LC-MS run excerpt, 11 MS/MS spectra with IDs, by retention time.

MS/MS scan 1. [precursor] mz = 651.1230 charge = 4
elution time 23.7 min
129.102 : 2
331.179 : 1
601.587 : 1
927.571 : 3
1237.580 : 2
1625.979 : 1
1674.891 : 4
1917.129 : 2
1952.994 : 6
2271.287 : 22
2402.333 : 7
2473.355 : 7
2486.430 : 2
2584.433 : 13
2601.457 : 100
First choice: KAMPGAEYKAKKAKGDVKKKGRPD (prob. 0.90)
Explained intensity: 85% | Cleavages seen: 6 of 23 | Precursor neutral mass: 2600.463 Da | Order taken from the database: P4-E7, Y8-K9, A10-D16, V17-D24
Peak labels: b3 (331.179), y8 (927.571), y15 (1625.979), b16 (1674.891), y17 (1917.129), y21 (2271.287), y22 (2402.333), y23 (2473.355), p (2601.457)

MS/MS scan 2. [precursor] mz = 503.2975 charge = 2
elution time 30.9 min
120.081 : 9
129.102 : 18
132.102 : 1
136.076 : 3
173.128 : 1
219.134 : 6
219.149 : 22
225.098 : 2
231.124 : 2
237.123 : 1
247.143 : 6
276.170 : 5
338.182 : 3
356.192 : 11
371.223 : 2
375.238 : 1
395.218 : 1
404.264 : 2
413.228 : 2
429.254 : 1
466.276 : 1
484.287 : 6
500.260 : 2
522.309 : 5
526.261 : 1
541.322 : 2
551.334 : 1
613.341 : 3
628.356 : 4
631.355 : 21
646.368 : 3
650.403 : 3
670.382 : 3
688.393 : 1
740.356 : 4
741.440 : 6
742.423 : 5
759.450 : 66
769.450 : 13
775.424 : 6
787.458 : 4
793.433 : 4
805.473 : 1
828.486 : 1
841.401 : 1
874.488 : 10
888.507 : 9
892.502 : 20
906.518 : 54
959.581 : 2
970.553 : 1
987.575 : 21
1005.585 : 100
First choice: VFKFKHSL (prob. 0.99)
Explained intensity: 79% | Cleavages seen: 7 of 7 | Precursor neutral mass: 1004.580 Da | Order taken from the database: none
Peak labels: immonium F (120.081), y1 (132.102), y2 (219.134), a2 (219.149), HS internal (225.098), b2 (247.143), FK internal (276.170), y3-H2O (338.182), y3 (356.192), y6-H2O++ (371.223), b3 (375.238), KFK internal (404.264), FKH internal (413.228), y4-H2O (466.276), y4 (484.287), FKHS internal (500.260), b4 (522.309), KFKH internal (541.322), FKFK internal (551.334), y5-H2O (613.341), y5 (631.355), b5 (650.403), y6-H2O (741.440), y6-NH3 (742.423), y6 (759.450), b6-H2O (769.450), b6 (787.458), b7 (874.488), y7-H2O (888.507), y7 (906.518), p (1005.585)

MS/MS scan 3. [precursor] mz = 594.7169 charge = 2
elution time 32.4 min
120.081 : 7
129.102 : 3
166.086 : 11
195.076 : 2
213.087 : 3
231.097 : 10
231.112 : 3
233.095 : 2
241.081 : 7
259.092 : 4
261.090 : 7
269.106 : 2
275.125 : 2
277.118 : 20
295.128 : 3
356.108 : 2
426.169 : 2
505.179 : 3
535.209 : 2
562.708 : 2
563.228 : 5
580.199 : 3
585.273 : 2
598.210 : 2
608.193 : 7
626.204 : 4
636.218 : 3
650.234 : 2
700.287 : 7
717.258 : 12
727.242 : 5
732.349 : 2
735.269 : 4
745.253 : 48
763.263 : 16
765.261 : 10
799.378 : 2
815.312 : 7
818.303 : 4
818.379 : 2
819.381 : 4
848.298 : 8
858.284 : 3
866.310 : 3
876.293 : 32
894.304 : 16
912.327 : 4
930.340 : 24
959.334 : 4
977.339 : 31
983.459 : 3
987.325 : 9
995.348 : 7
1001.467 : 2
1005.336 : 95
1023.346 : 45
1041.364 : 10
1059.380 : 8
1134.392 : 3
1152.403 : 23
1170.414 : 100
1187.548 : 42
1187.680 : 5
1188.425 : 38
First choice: EEDDHHMEF (prob. 0.99)
Explained intensity: 61% | Cleavages seen: 8 of 8 | Precursor neutral mass: 1187.419 Da | Order taken from the database: none
Peak labels: immonium F (120.081), y1 (166.086), a2 (231.097), ME-CO internal (233.095), b2-H2O (241.081), b2 (259.092), ME internal (261.090), HM internal (269.106), HH internal (275.125), y2-H2O (277.118), y2 (295.128), b3-H2O (356.108), y3 (426.169), DDHH internal (505.179), HHME internal (535.209), y4 (563.228), a5 (598.210), b5-H2O (608.193), b5 (626.204), y5 (700.287), a6 (735.269), b6-H2O (745.253), b6 (763.263), y6 (815.312), a7 (866.310), b7-H2O (876.293), b7 (894.304), y7-H2O (912.327), y7 (930.340), a8 (995.348), b8-H2O (1005.336), b8 (1023.346), y8-H2O (1041.364), y8 (1059.380), p (1188.425)

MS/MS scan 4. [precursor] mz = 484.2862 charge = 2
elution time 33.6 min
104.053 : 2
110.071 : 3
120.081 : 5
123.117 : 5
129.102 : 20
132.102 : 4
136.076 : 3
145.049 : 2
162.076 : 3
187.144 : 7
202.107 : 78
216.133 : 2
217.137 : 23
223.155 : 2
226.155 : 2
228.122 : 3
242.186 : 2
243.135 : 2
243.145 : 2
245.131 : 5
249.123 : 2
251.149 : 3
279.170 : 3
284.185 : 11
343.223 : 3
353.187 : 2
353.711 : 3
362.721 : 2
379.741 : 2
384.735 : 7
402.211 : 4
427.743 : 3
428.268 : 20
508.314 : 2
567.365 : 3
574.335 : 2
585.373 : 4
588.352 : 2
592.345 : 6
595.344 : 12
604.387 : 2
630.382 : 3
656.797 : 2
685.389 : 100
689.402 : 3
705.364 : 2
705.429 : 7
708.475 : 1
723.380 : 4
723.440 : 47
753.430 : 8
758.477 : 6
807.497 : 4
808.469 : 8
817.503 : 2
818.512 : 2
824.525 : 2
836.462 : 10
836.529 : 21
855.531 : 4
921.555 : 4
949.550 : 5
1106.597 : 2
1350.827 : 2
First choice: MLKSKTFL (prob. 0.99)
Explained intensity: 31% | Cleavages seen: 7 of 7 | Precursor neutral mass: 966.558 Da | Order taken from the database: none
Peak labels: immonium M (104.053), immonium F (120.081), y1 (132.102), a2 (217.137), b2 (245.131), y2 (279.170), y6-NH3++ (353.711), y4 (508.314), b5 (588.352), y5 (595.344), b6 (689.402), y6-H2O (705.429), y6 (723.440), a7 (808.469), y7-H2O (818.512), b7 (836.462), y7 (836.529)
Probable co-eluting peptide: LPKGKALEL (2+, m/z 484.81): y6 (630.382), b7 (708.475), y7 (758.477), y8 (855.531)

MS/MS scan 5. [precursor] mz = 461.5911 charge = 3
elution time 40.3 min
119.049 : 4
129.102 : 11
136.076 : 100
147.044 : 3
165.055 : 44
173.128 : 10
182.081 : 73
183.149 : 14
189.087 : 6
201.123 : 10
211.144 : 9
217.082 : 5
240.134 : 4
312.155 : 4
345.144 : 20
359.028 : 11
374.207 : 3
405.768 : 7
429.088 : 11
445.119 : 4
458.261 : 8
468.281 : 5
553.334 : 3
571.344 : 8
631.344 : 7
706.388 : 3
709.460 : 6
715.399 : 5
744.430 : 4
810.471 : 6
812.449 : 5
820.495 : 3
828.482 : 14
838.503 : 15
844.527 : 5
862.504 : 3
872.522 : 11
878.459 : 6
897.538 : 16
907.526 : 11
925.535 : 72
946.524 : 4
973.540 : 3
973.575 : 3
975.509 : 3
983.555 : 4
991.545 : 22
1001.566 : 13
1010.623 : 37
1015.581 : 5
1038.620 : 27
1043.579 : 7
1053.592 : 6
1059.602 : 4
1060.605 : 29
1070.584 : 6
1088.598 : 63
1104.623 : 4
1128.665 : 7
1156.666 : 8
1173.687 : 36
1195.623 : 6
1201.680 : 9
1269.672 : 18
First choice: ISEKIKEPLYY (prob. 0.99)
Explained intensity: 59% | Cleavages seen: 9 of 10 | Precursor neutral mass: 1381.751 Da | Order taken from the database: K6-E7
Peak labels: immonium Y (136.076), a2 (173.128), y1 (182.081), PL-CO internal (183.149), SE-CO internal (189.087), b2 (201.123), PL internal (211.144), SE internal (217.082), b3-H2O (312.155), y2 (345.144), PLY internal (374.207), b4 (458.261), IKEP internal (468.281), b5-H2O (553.334), b5 (571.344), b7-H2O (810.471), b7 (828.482), a8 (897.538), b8-H2O (907.526), b8 (925.535), a9 (1010.623), b9 (1038.620), y8 (1053.592), a10 (1173.687), b10 (1201.680), y10 (1269.672)

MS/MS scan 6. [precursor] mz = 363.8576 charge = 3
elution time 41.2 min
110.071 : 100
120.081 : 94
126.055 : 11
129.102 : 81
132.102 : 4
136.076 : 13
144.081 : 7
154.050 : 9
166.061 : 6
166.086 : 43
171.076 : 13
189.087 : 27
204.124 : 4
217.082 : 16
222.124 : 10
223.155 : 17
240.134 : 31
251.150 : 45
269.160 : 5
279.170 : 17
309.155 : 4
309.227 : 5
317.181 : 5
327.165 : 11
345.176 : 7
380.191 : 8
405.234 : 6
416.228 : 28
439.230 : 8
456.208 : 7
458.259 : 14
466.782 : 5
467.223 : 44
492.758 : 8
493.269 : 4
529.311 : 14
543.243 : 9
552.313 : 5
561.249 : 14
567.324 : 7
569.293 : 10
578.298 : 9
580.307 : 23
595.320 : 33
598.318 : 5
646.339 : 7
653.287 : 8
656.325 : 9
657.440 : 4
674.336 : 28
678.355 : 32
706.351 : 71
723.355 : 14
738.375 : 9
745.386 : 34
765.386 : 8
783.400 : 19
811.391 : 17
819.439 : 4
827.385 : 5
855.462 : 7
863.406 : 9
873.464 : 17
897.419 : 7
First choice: SEKSEIHLF (prob. 0.99)
Explained intensity: 55% | Cleavages seen: 6 of 8 | Precursor neutral mass: 1088.551 Da | Order taken from the database: S1-E2, S4-E5
Peak labels: immonium H (110.071), immonium F (120.081), y1 (166.086), a2 (189.087), b2 (217.082), IH-CO internal (223.155), IH internal (251.150), y2 (279.170), a3 (317.181), b3-H2O (327.165), b3 (345.176), EIH internal (380.191), y3 (416.228), KSEI internal (458.259), SEIH internal (467.223), y8-H2O++ (492.758), y4 (529.311), b5-H2O (543.243), b5 (561.249), a6 (646.339), b6-H2O (656.325), b6 (674.336), y6 (745.386), a7 (783.400), b7 (811.391)

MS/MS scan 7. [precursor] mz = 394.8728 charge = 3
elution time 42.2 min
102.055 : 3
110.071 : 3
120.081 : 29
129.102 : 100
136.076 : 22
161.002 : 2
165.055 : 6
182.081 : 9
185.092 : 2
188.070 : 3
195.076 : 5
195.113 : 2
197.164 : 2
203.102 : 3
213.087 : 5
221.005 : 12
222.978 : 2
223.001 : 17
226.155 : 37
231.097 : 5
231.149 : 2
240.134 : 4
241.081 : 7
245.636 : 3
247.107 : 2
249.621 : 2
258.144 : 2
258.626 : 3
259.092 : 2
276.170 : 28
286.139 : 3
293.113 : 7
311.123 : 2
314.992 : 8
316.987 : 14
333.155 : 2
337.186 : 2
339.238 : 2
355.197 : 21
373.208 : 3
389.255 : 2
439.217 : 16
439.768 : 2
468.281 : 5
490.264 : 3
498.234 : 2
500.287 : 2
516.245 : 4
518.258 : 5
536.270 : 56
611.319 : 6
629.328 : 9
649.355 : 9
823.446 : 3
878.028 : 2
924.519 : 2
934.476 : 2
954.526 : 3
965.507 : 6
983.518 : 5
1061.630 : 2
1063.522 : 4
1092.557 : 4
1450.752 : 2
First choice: EEFKLPKEY (prob. 0.99)
Explained intensity: 42% | Cleavages seen: 6 of 8 | Precursor neutral mass: 1181.597 Da | Order taken from the database: F3-K4
Peak labels: a1 (102.055), immonium F (120.081), immonium Y (136.076), y1 (182.081), a2 (231.097), b2-H2O (241.081), b4-H2O++ (258.626), b2 (259.092), y2-H2O (293.113), y2 (311.123), PKE-H2O internal (337.186), KLP internal (339.238), PKE internal (355.197), FKL internal (389.255), y3 (439.217), LPKE internal (468.281), b4-H2O (516.245), y4-H2O (518.258), y4 (536.270), b5-H2O (629.328), y5 (649.355), y7 (924.519), b8-H2O (983.518)

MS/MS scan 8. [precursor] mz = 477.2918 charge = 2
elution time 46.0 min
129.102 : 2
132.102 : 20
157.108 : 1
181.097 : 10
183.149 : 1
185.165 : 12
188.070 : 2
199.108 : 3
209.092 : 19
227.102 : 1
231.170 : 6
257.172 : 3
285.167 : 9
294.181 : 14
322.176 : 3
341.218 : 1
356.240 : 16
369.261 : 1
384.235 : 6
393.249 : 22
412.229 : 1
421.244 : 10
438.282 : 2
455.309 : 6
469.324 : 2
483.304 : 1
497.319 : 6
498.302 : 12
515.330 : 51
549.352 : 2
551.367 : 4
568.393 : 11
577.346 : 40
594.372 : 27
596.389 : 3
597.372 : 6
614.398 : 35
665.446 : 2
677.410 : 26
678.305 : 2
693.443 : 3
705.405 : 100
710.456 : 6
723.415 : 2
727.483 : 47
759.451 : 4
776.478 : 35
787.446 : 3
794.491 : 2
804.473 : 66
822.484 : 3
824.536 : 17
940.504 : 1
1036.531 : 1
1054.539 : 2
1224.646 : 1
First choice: EPLVRQVL (prob. 0.99)
Explained intensity: 73% | Cleavages seen: 6 of 7 | Precursor neutral mass: 952.569 Da | Order taken from the database: R5-Q6
Peak labels: y1 (132.102), a2 (199.108), b2-H2O (209.092), b2 (227.102), y2 (231.170), RQ-CO internal (257.172), RQ internal (285.167), b3-H2O (322.176), y3-H2O (341.218), LVR internal (369.261), VRQ internal (384.235), b4-H2O (421.244), VRQV internal (483.304), y4-H2O (497.319), y4-NH3 (498.302), y4 (515.330), b5-H2O (577.346), PLVRQ internal (594.372), y5-NH3 (597.372), y5 (614.398), PLVRQV internal (693.443), b6-H2O (705.405), y6-NH3 (710.456), b6 (723.415), y6 (727.483), a7 (794.491), b7-H2O (804.473), b7 (822.484), y7 (824.536)

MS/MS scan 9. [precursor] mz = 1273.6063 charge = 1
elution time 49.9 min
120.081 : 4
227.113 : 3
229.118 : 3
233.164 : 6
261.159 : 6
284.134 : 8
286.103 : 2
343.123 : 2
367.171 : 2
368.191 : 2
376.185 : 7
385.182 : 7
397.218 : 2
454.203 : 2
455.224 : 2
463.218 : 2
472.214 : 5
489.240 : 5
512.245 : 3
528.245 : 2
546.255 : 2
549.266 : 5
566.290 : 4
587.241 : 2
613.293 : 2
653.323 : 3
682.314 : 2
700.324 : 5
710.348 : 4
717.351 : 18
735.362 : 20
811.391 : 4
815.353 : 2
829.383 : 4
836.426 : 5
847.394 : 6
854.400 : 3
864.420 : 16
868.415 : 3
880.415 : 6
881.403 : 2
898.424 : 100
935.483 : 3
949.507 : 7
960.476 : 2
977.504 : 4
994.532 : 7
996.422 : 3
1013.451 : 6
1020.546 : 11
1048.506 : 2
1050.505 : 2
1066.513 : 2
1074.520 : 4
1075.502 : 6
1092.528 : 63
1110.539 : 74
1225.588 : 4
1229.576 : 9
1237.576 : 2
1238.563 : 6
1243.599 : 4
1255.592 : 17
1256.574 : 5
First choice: FLDSTGSRLDY (prob. 0.99)
Explained intensity: 56% | Cleavages seen: 9 of 10 | Precursor neutral mass: 1272.599 Da | Order taken from the database: F1-L2
Peak labels: immonium F (120.081), LD internal (229.118), a2 (233.164), b2 (261.159), b3 (376.185), b4 (463.218), b5-H2O (546.255), y4 (566.290), y5 (653.323), y6 (710.348), y7 (811.391), a8 (836.426), b8-NH3 (847.394), b8 (864.420), y8-H2O (880.415), y8-NH3 (881.403), y8 (898.424), a9 (949.507), b9-NH3 (960.476), b9 (977.504), y9-NH3 (996.422), y9 (1013.451), b10-H2O (1074.520), b10-NH3 (1075.502), b10 (1092.528), p-H2O (1255.592), p-NH3 (1256.574)

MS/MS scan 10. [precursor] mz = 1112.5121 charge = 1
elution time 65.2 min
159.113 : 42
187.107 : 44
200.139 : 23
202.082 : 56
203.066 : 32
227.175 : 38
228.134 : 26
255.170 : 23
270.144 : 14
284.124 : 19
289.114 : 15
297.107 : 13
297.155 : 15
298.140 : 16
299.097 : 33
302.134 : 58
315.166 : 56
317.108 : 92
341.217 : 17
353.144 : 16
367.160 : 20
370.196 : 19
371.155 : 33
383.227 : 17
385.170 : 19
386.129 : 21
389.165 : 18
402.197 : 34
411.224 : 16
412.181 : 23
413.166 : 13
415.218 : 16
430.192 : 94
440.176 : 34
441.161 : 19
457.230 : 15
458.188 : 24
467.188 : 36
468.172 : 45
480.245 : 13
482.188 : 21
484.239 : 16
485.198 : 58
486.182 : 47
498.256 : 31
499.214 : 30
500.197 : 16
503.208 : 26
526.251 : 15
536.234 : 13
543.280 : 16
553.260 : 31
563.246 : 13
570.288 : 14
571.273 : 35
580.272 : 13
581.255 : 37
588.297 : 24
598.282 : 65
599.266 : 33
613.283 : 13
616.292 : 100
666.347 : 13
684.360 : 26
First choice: SVDSNLLSDY (prob. 0.99)
Explained intensity: 44% | Cleavages seen: 6 of 9 | Precursor neutral mass: 1111.505 Da | Order taken from the database: S1-V2, L7-S8, D9-Y10
Peak labels: a2 (159.113), b2 (187.107), y2 (297.107), SNL-H2O internal (297.155), DSN-H2O internal (299.097), b3 (302.134), SNL internal (315.166), DSN internal (317.108), NLL internal (341.217), b4 (389.165), DSNL internal (430.192), b5-H2O (485.198), b5-NH3 (486.182), b5 (503.208), a6 (588.297), b6-H2O (598.282), b6-NH3 (599.266), b6 (616.292)

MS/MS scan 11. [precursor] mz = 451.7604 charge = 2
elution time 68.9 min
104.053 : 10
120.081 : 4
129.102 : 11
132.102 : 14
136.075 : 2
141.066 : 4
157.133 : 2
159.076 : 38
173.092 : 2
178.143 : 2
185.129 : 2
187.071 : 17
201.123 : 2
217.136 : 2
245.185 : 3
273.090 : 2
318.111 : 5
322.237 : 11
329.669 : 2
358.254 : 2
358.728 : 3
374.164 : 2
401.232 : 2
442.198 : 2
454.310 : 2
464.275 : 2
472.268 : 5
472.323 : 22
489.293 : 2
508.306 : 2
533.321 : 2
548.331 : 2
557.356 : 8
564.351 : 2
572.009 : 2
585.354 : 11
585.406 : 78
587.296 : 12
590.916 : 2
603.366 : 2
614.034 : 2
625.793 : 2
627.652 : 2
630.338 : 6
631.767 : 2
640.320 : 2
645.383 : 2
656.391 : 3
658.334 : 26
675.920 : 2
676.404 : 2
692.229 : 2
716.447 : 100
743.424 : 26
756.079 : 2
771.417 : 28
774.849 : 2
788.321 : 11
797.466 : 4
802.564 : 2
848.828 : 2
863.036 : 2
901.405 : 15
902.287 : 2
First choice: DAMLRALL (prob. 0.99)
Explained intensity: 74% | Cleavages seen: 6 of 7 | Precursor neutral mass: 901.506 Da | Order taken from the database: D1-A2
Peak labels: immonium M (104.053), y1 (132.102), AL-CO internal (157.133), a2 (159.076), AL internal (185.129), b2 (187.071), y2 (245.185), b3 (318.111), b6++ (329.669), y6++ (358.728), MLR internal (401.232), y4-H2O (454.310), AMLR internal (472.268), y4 (472.323), y5 (585.406), b5 (587.296), a6 (630.338), b6-H2O (640.320), b6 (658.334), y6 (716.447), a7 (743.424), b7 (771.417)

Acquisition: Source species: Homo sapiens. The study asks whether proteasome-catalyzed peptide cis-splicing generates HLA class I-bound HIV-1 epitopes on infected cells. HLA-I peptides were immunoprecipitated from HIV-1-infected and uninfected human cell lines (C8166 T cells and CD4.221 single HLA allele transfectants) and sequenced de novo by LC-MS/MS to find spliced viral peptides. Experimental condition: strain: C8166; material: T cell line cells; treatment: uninfected; extract: HLA class I-bound peptides (W6/32 immunoprecipitation). These peptides were analyzed without prior protease digestion. Instrument: Orbitrap Fusion Lumos.